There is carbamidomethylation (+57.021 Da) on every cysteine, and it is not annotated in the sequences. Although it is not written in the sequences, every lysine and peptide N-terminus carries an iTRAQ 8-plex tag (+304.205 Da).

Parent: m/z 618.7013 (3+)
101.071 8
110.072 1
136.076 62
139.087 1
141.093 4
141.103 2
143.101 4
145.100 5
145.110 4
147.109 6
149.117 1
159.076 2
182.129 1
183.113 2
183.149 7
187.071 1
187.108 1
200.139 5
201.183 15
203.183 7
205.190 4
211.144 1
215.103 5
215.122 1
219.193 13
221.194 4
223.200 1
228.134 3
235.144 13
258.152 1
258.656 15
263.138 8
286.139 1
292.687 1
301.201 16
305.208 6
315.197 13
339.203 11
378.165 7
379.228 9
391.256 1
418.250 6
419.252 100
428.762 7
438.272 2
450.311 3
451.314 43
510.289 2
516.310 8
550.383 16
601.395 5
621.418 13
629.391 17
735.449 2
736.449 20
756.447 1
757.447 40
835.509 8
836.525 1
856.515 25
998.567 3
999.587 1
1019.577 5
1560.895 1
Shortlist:
#1 NPIQVYVDAVK	firm
Mods: only the fixed ones | Elemental formula: C71[13C]14H140N20[15N]2O23 | Precursor mass error: -2.8 ppm | Intensity explained: 74% | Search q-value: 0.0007 | Measured neutral mass: 1853.082 Da | Order not fixed by the main ion series: none
Fragment ions: 419.252 b1 | 136.076 imm Y | 451.314 y1 | 757.447 b4 | 856.515 b5 | 736.449 y4 | 629.391 b3 | 550.383 y2 | 235.144 internal VY-CO | 621.418 y3 | 339.203 internal PIQ | 101.071 imm Q | 835.509 y5 | 516.310 b2 | 263.138 internal VY | 378.165 internal YVD | 183.149 internal PI-CO | 305.208 whole tag | 1019.577 b6 | 601.395 a3 | 200.139 internal QV-CO | 215.103 internal VD | 228.134 internal QV | 998.567 y6 | 159.076 internal DA-CO | 391.256 a1 | 187.071 internal DA | 187.108 internal VD-CO | 211.144 internal PI | 286.139 internal VDA

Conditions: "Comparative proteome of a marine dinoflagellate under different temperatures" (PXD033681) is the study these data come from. The specimen is from Prorocentrum donghaiense. The sample: material: cells; medium: K medium in filtered seawater (30 psu); itraq mix: 19, 22, 25 and 28 °C, two biological replicates each. Protease: trypsin. Measured on Q Exactive (HCD).